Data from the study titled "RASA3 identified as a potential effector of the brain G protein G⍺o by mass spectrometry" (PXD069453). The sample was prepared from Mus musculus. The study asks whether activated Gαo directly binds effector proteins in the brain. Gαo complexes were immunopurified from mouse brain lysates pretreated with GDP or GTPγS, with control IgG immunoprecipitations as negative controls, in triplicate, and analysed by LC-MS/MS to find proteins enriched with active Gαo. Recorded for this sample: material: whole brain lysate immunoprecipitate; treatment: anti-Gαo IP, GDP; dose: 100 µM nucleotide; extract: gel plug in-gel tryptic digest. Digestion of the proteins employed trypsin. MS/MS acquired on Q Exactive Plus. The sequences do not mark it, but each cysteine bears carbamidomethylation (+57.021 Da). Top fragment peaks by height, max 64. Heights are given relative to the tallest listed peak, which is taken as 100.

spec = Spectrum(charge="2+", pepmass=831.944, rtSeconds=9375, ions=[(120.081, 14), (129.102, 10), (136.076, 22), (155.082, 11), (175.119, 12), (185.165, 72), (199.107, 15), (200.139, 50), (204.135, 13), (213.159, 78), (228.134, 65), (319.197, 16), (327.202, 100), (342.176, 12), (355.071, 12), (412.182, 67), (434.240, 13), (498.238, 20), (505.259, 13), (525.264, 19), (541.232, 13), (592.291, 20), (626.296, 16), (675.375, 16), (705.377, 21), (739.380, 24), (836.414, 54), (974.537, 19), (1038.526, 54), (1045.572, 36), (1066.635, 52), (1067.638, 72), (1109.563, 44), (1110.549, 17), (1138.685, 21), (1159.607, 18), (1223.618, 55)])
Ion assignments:
immonium F: 120.081
y1-H2O: 129.102
a2: 185.165
internal LN-CO: 200.139
y2: 204.135
b2: 213.159
internal LN: 228.134
b3: 327.202
internal NLN: 342.176
y4-CH4SO: 434.240
y4: 498.238
y5: 626.296
y6: 739.380
y9: 1038.526
y10-CH4SO: 1045.572
y10: 1109.563
y11-CH4SO: 1159.607
y11: 1223.618
Candidate peptides:
1) VLNLNAGEILQM[Oxidation]FGK (firm, 99%)
Modified residues: oxidation on M12
Calculated monoisotopic mass: 1661.8811 Da
Explained intensity: 59%
Bond coverage: 9 of 14
From protein: Guanylate cyclase soluble subunit beta-1 (Gucy1b1, O54865)
Organism: Mus musculus
Measured neutral mass: 1661.873 Da
Order not fixed by the main ion series: V1-L2, G7-I9, M12-F13, G14-K15
Looks chimeric with: AEGSDVANAVLDGADCIMLSGETAK, charge 3, m/z 832.05; its peaks: y3 319.197, y5 505.259, y6 592.291, y7 705.377, y8 836.414